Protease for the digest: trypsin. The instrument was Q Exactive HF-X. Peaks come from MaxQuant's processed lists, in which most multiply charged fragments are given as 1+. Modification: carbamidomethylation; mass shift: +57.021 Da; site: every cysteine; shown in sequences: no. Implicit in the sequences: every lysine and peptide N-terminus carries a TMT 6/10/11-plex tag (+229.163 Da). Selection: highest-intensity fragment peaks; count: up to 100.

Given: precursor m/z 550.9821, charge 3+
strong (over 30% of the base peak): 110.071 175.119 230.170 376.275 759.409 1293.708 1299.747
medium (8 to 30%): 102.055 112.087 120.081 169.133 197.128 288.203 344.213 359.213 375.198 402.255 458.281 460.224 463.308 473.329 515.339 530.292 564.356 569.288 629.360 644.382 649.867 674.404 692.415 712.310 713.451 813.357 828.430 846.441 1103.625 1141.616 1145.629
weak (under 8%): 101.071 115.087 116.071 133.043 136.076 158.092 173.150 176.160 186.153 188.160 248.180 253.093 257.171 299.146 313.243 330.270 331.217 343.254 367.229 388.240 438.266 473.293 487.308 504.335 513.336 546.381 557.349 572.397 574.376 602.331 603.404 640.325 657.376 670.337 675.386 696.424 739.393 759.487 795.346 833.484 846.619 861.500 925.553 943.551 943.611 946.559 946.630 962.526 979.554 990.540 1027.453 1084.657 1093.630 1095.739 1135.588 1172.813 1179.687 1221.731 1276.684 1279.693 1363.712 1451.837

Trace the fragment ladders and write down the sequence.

Neutral mass 1649.924 Da (precursor m/z 550.9821, 3+).

For the y series, read from the C-terminus and start from water plus a proton (19.018):
y1 376.275: +357.257 = K(+229.16)
y2 463.308: +87.033 = S
y3 564.356: +101.048 = T
y4 692.415: +128.059 = Q
Whole peptide (MH+) minus the last y ion: 958.52 = a gap of unknown composition

The b-ion series, read from the N-terminus, with a start of 1.007 (one proton):
b1 331.217: +330.210 = T with the terminal +229.16
b2 402.255: +71.038 = A
b3 515.339: +113.084 = L/I
b4 644.382: +129.043 = E
b5 759.409: +115.027 = D
b6 846.441: +87.032 = S

b 846.441 plus y 692.415 differs from the neutral mass plus two protons by 113.08 = L/I

The matching peptide is TAIEDSIQTSK; 1649.924 Da is its calculated mass. Telling L from I takes more than these masses.

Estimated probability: 99%
Ions assigned: y1 at 376.275 | y2 at 463.308 | y3 at 564.356 | y4 at 692.415 | b1 at 331.217 | b2 at 402.255 | b3 at 515.339 | b4 at 644.382 | b5 at 759.409 | b6 at 846.441 | y4-H2O at 674.404 | y4-NH3 at 675.386 | b6-H2O at 828.430 | immonium Q at 101.071 | immonium E at 102.055 | cleaved tag at 230.170